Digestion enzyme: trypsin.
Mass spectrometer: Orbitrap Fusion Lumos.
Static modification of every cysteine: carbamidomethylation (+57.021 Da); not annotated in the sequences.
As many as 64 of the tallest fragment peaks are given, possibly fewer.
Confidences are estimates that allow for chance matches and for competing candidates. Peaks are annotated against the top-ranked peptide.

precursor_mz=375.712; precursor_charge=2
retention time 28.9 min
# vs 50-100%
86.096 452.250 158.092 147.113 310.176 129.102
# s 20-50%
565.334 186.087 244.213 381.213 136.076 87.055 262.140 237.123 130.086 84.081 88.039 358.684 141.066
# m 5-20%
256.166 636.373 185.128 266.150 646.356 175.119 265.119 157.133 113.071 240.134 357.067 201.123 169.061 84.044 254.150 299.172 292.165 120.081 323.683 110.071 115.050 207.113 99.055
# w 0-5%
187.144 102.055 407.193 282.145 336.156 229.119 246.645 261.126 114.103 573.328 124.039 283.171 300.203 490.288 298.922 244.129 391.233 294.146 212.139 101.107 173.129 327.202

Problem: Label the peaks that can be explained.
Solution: 147.113 (y1); 310.176 (y2); 381.213 (y3); 452.250 (y4); 565.334 (y5); 283.171 (y5^2+); 636.373 (y6); 186.087 (b2); 299.172 (b3); 129.102 (y1-18); 130.086 (y1-17); 292.165 (y2-18); 169.061 (b2-17); 282.145 (b3-17); 87.055 (a1); 158.092 (a2); 157.133 (AI-28 internal); 185.128 (AI internal); 256.166 (AIA internal); 327.202 (AIAA internal); 84.081 (immonium K-17); 86.096 (immonium L/I); 101.107 (immonium K); 136.076 (immonium Y)

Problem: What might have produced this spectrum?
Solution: NAIAAYK [firm, 99%]

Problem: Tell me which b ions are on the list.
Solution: b2 and b3.